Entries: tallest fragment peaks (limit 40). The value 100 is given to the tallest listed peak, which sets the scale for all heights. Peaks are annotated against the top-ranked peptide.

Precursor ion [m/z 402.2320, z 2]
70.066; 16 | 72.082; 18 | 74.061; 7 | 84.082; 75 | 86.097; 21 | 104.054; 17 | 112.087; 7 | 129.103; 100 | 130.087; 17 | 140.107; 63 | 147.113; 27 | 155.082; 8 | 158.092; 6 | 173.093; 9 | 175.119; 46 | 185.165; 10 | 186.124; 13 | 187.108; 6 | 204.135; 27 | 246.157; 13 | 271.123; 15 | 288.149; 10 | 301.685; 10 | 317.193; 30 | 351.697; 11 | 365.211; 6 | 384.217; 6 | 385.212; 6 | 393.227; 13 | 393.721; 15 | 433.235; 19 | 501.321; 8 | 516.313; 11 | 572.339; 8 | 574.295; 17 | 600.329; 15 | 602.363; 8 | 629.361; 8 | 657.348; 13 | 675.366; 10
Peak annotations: Imm-K-NH3 (84.08) | Imm-M (104.05) | Imm-R-NH3 (112.09) | y1-H2O (129.10) | y1-NH3 (130.09) | y1 (147.11) | y2-H2O (186.12) | y2-NH3 (187.11) | y2 (204.14) | b2-NH3 (271.12) | b2 (288.15) | precursor-H2O²⁺ (393.23) | precursor-NH3²⁺ (393.72) | y5 (516.31) | b5 (600.33) | b6 (657.35)
Sequence: MRAGK[Propionyl]GK
Est. probability: 90%
Modifications: propionylation on K5 | Elemental formula: C33H62N12O9S | Calculated monoisotopic mass: 802.4483 Da | Cleavages seen: 3 of 6 | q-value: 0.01 | From protein: Large ribosomal subunit protein uL4 (RPL4, P36578) | Residues whose order the peaks leave open: M1-R2, A3-K5

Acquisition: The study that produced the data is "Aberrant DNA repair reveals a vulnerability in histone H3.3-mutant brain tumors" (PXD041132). Source organism: Homo sapiens. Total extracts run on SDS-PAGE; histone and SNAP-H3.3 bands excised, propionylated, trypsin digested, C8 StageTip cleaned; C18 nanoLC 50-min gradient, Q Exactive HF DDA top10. Sample conditions: strain: U2OS; material: cells (histone gel bands from total extract). Proteolysis was carried out with trypsin. Instrument used: Q Exactive HF. Fragmentation used: HCD.